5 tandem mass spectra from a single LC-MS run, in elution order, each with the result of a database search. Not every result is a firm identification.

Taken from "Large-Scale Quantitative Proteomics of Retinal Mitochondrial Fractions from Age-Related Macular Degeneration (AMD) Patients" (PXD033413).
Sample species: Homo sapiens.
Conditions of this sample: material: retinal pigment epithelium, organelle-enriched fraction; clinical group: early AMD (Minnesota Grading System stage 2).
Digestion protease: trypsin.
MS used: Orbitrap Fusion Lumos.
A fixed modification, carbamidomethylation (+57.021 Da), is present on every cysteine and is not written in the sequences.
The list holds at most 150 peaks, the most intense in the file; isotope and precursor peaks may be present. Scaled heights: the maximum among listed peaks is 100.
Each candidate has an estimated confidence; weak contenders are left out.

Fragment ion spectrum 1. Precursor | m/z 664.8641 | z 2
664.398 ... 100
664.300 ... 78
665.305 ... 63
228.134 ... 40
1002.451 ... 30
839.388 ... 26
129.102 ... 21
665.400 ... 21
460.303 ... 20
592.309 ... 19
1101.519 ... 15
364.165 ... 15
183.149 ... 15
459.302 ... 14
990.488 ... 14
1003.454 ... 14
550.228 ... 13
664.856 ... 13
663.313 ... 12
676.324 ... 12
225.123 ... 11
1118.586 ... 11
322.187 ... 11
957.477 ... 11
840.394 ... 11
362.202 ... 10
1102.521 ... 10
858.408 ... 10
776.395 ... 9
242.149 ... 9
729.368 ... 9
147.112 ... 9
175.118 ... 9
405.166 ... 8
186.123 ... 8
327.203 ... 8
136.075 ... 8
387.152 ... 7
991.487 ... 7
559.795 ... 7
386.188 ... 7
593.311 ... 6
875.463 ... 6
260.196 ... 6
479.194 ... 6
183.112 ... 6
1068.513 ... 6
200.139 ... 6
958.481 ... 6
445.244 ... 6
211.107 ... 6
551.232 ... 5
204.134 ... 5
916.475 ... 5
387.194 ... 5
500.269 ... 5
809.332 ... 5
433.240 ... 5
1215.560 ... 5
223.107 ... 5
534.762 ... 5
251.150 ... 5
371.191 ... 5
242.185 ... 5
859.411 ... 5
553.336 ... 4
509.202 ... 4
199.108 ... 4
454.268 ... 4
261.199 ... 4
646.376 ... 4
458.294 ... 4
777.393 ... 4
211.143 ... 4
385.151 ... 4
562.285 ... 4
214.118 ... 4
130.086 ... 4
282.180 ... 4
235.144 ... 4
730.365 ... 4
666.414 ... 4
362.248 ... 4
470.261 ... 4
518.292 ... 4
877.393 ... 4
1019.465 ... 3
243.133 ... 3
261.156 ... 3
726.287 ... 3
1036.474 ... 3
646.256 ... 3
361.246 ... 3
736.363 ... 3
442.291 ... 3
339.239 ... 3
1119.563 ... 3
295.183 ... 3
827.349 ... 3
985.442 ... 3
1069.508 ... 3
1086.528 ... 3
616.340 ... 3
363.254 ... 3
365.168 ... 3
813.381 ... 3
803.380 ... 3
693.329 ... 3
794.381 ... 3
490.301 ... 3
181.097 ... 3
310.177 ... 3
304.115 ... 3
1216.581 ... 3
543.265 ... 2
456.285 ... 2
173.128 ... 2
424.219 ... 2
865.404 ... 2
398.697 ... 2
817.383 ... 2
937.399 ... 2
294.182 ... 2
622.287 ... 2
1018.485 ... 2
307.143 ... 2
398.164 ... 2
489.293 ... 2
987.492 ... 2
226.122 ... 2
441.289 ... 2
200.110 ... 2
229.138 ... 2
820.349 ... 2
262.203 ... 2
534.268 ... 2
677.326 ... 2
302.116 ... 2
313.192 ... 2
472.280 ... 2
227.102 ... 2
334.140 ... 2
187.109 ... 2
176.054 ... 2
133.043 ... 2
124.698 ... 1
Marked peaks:
- 129.102: y1-H2O
- 130.086: y1-NH3
- 133.043: Imm-C(cam)
- 147.112: y1
- 183.149: a2
- 186.123: y2-H2O
- 187.109: y2-NH3
- 204.134: y2
- 211.143: b2
- 339.239: b3
- 364.165: y3
- 365.168: y3 isotope
- 454.268: b4
- 479.194: y4
- 550.228: y5
- 551.232: y5 isotope
- 553.336: b5
- 559.795: y10++
- 616.340: y11++
- 776.395: y7
- 777.393: y7 isotope
- 875.463: y8
- 990.488: y9
- 991.487: y9 isotope
- 1118.586: y10
Best candidate: PLKDVIIADCGK 0.99
Modifications: only the fixed ones
Molecular formula: C58H101N15O18S
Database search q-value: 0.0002
Species: Homo sapiens

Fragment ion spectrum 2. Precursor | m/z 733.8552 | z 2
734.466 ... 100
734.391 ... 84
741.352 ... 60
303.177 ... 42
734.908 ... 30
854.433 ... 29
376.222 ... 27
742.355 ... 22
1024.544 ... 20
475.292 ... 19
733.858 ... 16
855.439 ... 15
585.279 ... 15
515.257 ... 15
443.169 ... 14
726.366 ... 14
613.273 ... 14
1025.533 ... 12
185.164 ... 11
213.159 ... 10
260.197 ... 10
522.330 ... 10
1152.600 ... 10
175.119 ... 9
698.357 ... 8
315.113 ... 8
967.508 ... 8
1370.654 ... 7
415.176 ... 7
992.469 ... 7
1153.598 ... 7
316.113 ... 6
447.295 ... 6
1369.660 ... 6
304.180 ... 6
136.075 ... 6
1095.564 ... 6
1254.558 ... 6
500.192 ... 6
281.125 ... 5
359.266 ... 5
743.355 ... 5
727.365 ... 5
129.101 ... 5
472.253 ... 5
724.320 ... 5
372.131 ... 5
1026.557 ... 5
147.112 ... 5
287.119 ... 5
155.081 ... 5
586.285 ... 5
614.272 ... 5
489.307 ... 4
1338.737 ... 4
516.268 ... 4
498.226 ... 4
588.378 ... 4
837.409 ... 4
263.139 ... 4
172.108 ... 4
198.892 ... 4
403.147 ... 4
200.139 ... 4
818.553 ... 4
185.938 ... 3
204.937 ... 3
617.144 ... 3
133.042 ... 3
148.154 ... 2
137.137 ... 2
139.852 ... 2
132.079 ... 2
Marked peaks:
- 133.042: Imm-C(cam)
- 155.081: b2
- 175.119: y1
- 287.119: a3
- 303.177: y2
- 304.180: y2 isotope
- 315.113: b3
- 372.131: b4
- 415.176: a5
- 443.169: b5
- 498.226: y4-NH3
- 500.192: b6
- 515.257: y4
- 585.279: a7
- 586.285: a7 isotope
- 613.273: b7
- 614.272: b7 isotope
- 724.320: y6-NH3
- 726.366: b8
- 727.365: b8 isotope
- 733.858: p++
- 741.352: y6
- 742.355: y6 isotope
- 743.355: y6 2nd isotope
- 837.409: y7-NH3
- 854.433: y7
- 855.439: y7 isotope
- 967.508: y8
- 1024.544: y9
- 1095.564: y10
- 1152.600: y11
- 1153.598: y11 isotope
- 1369.660: y13
- 1370.654: y13 isotope
Best candidate: PGCGAGLLPEPDQR 0.99
Modifications: only the fixed ones
Molecular formula: C61H99N19O21S
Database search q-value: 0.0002
Species: Homo sapiens

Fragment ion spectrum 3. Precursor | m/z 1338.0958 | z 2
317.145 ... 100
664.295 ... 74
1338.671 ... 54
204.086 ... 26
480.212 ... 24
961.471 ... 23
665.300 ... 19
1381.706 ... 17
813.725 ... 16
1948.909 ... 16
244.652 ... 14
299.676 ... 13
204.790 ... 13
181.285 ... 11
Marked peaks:
- 317.145: y4
- 480.212: y5
- 664.295: y7
- 665.300: y7 isotope
- 961.471: y10
Best candidate: EAQYNNFSGNSLPEYPTVPSYPGSG 0.60

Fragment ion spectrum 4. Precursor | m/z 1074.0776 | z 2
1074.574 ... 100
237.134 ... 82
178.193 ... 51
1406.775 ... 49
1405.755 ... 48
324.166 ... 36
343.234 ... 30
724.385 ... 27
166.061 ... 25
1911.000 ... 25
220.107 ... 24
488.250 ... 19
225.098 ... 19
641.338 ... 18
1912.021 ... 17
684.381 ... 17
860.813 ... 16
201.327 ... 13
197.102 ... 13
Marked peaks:
- 197.102: internal-HS-CO
- 225.098: internal-HS
- 237.134: b2
- 324.166: b3
- 343.234: y3
- 488.250: internal-PNYI
- 641.338: b6
- 724.385: b7-H2O
- 1405.755: y12
- 1911.000: y17
Best candidate: VHSFGLTPNYIVFVETPVK 0.90
Modifications: none
Molecular formula: C103H155N23O27
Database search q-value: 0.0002
Species: Homo sapiens

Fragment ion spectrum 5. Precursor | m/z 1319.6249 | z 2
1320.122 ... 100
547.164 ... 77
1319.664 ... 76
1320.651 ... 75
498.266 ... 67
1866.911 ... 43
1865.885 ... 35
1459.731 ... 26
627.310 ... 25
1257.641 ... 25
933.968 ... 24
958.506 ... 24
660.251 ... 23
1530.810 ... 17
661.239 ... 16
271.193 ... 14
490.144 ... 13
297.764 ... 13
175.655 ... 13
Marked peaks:
- 490.144: b4
- 498.266: y4
- 547.164: b5
- 627.310: y5
- 660.251: b6
- 958.506: y8
- 1257.641: y10
- 1459.731: y12
- 1865.885: y16
Best candidate: CQ[-17.0265]SMGLLPTHASDWLAFIEPPER 0.40